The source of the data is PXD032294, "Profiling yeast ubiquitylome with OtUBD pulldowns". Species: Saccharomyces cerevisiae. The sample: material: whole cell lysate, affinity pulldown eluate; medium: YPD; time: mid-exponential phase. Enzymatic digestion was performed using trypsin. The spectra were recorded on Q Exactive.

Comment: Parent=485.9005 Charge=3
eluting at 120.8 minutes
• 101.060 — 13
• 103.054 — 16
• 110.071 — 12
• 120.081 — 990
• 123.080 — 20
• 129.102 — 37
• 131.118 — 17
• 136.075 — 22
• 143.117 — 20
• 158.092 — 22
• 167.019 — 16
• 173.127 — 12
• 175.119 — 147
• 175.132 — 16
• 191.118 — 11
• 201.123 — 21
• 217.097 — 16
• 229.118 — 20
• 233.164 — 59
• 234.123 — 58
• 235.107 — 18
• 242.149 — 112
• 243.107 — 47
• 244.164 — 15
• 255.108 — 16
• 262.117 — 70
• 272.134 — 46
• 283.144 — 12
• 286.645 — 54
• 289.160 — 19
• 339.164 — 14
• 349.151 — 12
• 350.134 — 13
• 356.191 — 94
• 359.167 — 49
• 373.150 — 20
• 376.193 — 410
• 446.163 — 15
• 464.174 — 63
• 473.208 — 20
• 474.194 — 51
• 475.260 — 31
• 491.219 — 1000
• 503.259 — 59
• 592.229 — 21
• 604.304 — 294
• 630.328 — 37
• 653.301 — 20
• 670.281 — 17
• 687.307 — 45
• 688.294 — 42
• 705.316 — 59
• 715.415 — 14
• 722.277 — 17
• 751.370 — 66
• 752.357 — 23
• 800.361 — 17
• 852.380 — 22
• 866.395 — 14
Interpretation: IQNFSDFLDSNR
ID confidence: 99%
Modified residues: none
Elemental formula: C63H94N18O22
Bond coverage: 10 of 11
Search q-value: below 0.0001
Protein: Protein LDB19 (LDB19, Q12502)
Residues: 804-815
Measured neutral mass: 1454.680 Da
Peak annotations: 491.219 = y4; 120.081 = F immonium; 376.193 = y3; 604.304 = y5; 175.119 = y1; 242.149 = b2; 356.191 = b3; 262.117 = internal-NF; 751.370 = y6; 464.174 = internal-NFSD; 503.259 = b4; 705.316 = b6; 234.123 = internal-NF-CO; 474.194 = y4-NH3; 359.167 = y3-NH3; 243.107 = internal-QN; 272.134 = y2-NH3; 687.307 = b6-H2O; 688.294 = b6-NH3; 158.092 = y1-NH3; 852.380 = b7; 201.123 = internal-LD-CO; 473.208 = y4-H2O; 229.118 = internal-LD; 289.160 = y2; 235.107 = internal-FS; 217.097 = internal-FS-H2O; 866.395 = y7; 339.164 = b3-NH3; 350.134 = internal-FSD; 349.151 = internal-NFS